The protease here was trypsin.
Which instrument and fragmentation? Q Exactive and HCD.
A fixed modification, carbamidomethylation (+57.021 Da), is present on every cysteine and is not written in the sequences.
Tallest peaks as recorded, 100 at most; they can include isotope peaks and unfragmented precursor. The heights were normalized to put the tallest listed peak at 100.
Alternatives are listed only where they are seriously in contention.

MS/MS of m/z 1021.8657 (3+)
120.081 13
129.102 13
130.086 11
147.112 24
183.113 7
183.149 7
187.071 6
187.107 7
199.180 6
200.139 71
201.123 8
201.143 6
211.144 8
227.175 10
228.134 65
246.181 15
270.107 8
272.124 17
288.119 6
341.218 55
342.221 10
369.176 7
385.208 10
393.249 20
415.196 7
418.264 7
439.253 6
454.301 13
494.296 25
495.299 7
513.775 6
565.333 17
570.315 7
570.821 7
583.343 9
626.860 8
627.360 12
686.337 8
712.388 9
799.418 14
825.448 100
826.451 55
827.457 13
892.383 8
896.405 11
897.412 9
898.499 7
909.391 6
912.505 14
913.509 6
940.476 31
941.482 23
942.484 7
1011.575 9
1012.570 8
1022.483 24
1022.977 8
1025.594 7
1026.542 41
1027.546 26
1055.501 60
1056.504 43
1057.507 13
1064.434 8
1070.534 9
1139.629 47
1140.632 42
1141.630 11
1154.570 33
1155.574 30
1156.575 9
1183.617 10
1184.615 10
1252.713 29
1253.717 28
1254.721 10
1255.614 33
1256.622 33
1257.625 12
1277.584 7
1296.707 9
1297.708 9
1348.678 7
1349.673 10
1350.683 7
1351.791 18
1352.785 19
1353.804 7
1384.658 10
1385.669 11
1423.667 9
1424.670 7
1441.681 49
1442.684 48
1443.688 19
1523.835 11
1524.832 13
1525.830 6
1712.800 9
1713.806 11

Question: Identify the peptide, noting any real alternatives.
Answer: NIILEEGKEILVGDVGQ(deam)TVDDPYATFVK - 99%

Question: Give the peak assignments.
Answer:
ion	m/z
y1	147.112
y2	246.181
y3	393.249
y4	494.296
y5	565.333
y7	825.448
y8	940.476
y9	1055.501
y10	1154.570
y11	1255.614
y12	1384.658
y13	1441.681
y16	1712.800
b2	228.134
b3	341.218
b4	454.301
b5	583.343
b6	712.388
b9	1026.542
b9++	513.775
b10	1139.629
b10++	570.315
b11	1252.713
b11++	626.860
b12	1351.791
b14	1523.835
y1-H2O	129.102
y1-NH3	130.086
y13-H2O	1423.667
a2	200.139
internal-TV-H2O	183.113
internal-EG	187.071
internal-II-CO	199.180
internal-TV	201.123
internal-II	227.175
internal-GQ(deam)T-H2O	270.107
internal-VGD	272.124
internal-GQ(deam)T	288.119
internal-LVGD	385.208
imm(F)	120.081
a2 isotope	201.143
b3 isotope	342.221
y4 isotope	495.299
b10++ isotope	570.821
b11++ isotope	627.360
y7 isotope	826.451
y7 2nd isotope	827.457
y8 isotope	941.482
y8 2nd isotope	942.484
b9 isotope	1027.546
y9 isotope	1056.504
y9 2nd isotope	1057.507
b10 isotope	1140.632
b10 2nd isotope	1141.630
y10 isotope	1155.574
y10 2nd isotope	1156.575
b11 isotope	1253.717
b11 2nd isotope	1254.721
y11 isotope	1256.622
y11 2nd isotope	1257.625
b12 isotope	1352.785
y12 isotope	1385.669
y13-H2O isotope	1424.670
y13 isotope	1442.684
y13 2nd isotope	1443.688
b14 isotope	1524.832
b14 2nd isotope	1525.830
y16 isotope	1713.806

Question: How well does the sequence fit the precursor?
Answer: Error in ppm: +1.7 (calculated m/z 1021.8639).

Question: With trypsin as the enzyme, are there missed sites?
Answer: 1, C-terminal to K8.

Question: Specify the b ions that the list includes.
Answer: b2, b3, b4, b5, b6, b9, b10, b11, b12 and b14.